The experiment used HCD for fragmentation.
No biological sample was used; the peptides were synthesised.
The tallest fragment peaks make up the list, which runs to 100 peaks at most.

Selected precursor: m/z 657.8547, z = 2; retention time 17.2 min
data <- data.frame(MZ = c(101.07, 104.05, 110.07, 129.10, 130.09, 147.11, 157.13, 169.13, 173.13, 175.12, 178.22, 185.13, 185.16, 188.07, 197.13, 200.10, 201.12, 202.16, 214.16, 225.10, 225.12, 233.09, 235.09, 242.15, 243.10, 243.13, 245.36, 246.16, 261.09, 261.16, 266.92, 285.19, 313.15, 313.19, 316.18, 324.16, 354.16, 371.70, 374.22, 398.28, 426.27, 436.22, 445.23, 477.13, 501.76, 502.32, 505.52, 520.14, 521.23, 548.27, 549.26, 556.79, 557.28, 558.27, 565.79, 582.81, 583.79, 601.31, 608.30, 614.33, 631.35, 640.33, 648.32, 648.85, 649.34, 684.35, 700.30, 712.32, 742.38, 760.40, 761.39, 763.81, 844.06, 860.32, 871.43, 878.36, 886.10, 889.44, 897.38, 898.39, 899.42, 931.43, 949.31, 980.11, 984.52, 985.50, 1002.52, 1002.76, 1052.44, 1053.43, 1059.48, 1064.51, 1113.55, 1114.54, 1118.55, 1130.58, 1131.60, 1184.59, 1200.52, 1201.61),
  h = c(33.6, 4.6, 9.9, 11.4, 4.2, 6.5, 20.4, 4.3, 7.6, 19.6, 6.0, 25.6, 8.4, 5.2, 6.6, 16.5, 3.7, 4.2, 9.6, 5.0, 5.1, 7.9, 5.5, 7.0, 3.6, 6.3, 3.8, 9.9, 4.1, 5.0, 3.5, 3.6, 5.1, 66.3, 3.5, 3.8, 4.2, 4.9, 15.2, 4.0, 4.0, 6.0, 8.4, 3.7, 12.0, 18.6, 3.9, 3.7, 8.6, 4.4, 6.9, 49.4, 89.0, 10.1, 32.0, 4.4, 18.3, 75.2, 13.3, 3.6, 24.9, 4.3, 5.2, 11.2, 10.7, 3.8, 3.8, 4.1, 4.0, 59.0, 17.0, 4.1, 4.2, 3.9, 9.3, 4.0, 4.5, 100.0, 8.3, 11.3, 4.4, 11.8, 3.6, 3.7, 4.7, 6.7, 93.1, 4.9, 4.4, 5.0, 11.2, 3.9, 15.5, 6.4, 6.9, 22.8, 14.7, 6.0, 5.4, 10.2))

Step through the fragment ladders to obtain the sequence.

In neutral form, the 2+ precursor at m/z 657.8547 has a mass of 1313.695 Da.

We read the y series from the C-terminus, starting from water plus a proton (19.018):
y1 175.12: +156.10 = R
y2 246.16: +71.04 = A
y3 374.22: +128.06 = Q
y5 631.35: +257.13 = possibly A + W, or E + K, or R + T
y6 760.40: +129.05 = E
y7 889.44: +129.04 = E
y8 1002.52: +113.08 = L/I
y9 1130.58: +128.06 = Q
y10 1201.61: +71.03 = A
Remainder from the last y ion to MH+: 113.09 = L/I

For the b series, read from the N-terminus and start from a proton (1.007):
b2 185.13: +184.12 = possibly A + L/I
b3 313.19: +128.06 = Q
b4 426.27: +113.08 = L/I
b6 684.35: +258.08 = maybe E + E

Partial sequence: LAQLEE<gap 257.13>QAR. Read L as L or I.

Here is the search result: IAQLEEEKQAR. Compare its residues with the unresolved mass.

- EK: calculated 257.138, observed 257.13
The whole peptide comes to 1313.694 Da, against 1313.695 measured.

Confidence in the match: 0.99
Fragment matches: [(175.12, "y1"), (246.16, "y2"), (374.22, "y3"), (631.35, "y5"), (316.18, "y5++"), (760.40, "y6"), (889.44, "y7"), (445.23, "y7++"), (1002.52, "y8"), (501.76, "y8++"), (1130.58, "y9"), (565.79, "y9++"), (1201.61, "y10"), (601.31, "y10++"), (185.13, "b2"), (313.19, "b3"), (426.27, "b4"), (684.35, "b6"), (614.33, "y5-NH3"), (742.38, "y6-H2O"), (371.70, "y6-H2O++"), (871.43, "y7-H2O"), (436.22, "y7-H2O++"), (984.52, "y8-H2O"), (985.50, "y8-NH3"), (1113.55, "y9-NH3"), (556.79, "y9-H2O++"), (557.28, "y9-NH3++"), (1184.59, "y10-NH3"), (157.13, "a2"), (285.19, "a3"), (648.85, "precursor-H2O++"), (649.34, "precursor-NH3++"), (200.10, "int. AQ"), (214.16, "int. QL-CO"), (225.12, "int. LE-H2O"), (242.15, "int. QL"), (243.13, "int. LE"), (101.07, "imm. Q")]